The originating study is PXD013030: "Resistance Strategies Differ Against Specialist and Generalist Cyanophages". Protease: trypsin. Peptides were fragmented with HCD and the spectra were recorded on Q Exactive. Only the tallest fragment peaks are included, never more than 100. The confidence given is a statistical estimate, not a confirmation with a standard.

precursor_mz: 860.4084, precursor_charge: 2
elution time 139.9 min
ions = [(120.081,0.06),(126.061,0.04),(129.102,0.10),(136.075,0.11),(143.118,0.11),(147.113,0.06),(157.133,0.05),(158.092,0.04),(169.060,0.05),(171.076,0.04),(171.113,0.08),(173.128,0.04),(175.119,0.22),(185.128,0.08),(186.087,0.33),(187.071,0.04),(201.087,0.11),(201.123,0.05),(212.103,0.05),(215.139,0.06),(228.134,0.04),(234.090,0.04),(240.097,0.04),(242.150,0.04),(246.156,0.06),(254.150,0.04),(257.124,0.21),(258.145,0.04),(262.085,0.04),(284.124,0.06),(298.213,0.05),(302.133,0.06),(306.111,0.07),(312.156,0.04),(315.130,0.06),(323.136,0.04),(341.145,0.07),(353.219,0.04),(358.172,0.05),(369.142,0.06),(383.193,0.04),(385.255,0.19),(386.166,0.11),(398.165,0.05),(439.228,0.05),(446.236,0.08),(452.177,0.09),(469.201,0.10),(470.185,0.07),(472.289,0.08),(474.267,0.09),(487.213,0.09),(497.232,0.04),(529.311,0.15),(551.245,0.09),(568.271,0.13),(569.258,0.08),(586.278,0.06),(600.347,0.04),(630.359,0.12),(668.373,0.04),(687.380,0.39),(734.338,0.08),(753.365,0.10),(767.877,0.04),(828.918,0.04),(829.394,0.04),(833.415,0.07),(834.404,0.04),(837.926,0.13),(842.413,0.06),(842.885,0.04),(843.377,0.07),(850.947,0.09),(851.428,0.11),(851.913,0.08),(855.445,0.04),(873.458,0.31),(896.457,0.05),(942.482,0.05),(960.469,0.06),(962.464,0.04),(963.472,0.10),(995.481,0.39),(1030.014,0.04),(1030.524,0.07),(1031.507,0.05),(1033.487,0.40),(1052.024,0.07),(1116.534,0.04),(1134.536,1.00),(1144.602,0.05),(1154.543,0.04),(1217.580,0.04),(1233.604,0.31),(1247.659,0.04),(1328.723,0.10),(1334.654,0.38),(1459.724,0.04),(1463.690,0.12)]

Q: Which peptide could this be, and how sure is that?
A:
* ANAETVTC[+57.0215]WGTGSPLR | 99%

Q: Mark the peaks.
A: y10 (1134.54), y9 (1033.49), y7 (687.38), y12 (1334.65), b2 (186.09), y8 (873.46), y11 (1233.60), y1 (175.12), b3 (257.12), y3 (385.26), y5 (529.31), b6-H2O (568.27), y6 (630.36), y13 (1463.69), b4 (386.17), internal-AE (201.09), b5-H2O (469.20), b5 (487.21), y4 (472.29), b6-NH3 (569.26), b5-NH3 (470.19), internal-AET (302.13), b4-NH3 (369.14), internal-AET-H2O (284.12), b6 (586.28), internal-NAE (315.13), internal-TV (201.12), a4 (358.17), b2-NH3 (169.06), internal-TC[+57.0215] (262.09), y10-H2O (1116.53), internal-TV-CO (173.13), a2 (158.09), b3-NH3 (240.10), y8-H2O (855.45), internal-TC[+57.0215]-CO (234.09), y14^2 (767.88)

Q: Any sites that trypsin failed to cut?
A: None.